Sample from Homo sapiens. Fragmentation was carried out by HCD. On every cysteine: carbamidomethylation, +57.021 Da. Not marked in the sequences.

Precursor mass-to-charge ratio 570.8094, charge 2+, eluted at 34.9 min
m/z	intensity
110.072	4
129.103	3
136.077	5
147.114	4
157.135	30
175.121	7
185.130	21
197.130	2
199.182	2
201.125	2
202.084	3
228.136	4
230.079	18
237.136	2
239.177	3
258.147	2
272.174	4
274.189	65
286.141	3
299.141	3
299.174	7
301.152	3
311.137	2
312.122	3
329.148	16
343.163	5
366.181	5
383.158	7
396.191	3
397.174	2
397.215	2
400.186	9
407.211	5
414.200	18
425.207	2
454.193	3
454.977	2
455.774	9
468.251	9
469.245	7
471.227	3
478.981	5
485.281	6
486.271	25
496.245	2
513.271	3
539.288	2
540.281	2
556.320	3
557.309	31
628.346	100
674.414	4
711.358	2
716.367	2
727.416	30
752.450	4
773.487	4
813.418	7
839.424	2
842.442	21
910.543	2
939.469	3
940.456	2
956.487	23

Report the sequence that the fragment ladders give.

The precursor ion at m/z 570.8094 carries charge 2+, so its neutral mass is 1139.604 Da.

Stepping through the y ions from the C-terminus, beginning from water plus a proton (19.018):
y1 175.121: +156.103 = R
y2 274.189: +99.068 = V
y4 486.271: +212.082 = a gap that may be D + P (this step gives no order)
y5 557.309: +71.038 = A
y6 628.346: +71.037 = A
y7 727.416: +99.070 = V
y8 842.442: +115.026 = D
y9 956.487: +114.045 = N
Final y -> MH+: 184.12 = a gap that may be A + L/I (this step gives no order)

b ladder from the N-terminus, baseline proton = 1.007:
b2 185.130: +184.123 = a gap that may be A + L/I (this step gives no order)
b3 299.174: +114.044 = N
b4 414.200: +115.026 = D
b5 513.271: +99.071 = V

The steps fix <gap 184.123>NDVAA<gap 212.082>VR, where a mass stands for residues that they leave open.

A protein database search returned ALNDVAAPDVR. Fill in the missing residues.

184.123 = AL (calculated 184.121)
212.082 = PD (calculated 212.080)
Its calculated mass is 1139.593 Da, and the precursor gives 1139.604.

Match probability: 0.99
Peaks accounted for: 175.121 y(1), 274.189 y(2), 486.271 y(4), 557.309 y(5), 628.346 y(6), 727.416 y(7), 842.442 y(8), 956.487 y(9), 185.130 b(2), 299.174 b(3), 414.200 b(4), 513.271 b(5), 469.245 y(4)-NH3, 540.281 y(5)-NH3, 939.469 y(9)-NH3, 396.191 b(4)-H2O, 397.174 b(4)-NH3, 496.245 b(5)-NH3, 157.135 a(2), 202.084 int. ND-CO, 228.136 int. LN, 230.079 int. ND, 286.141 int. DVA, 329.148 int. NDV, 343.163 int. LND, 400.186 int. NDVA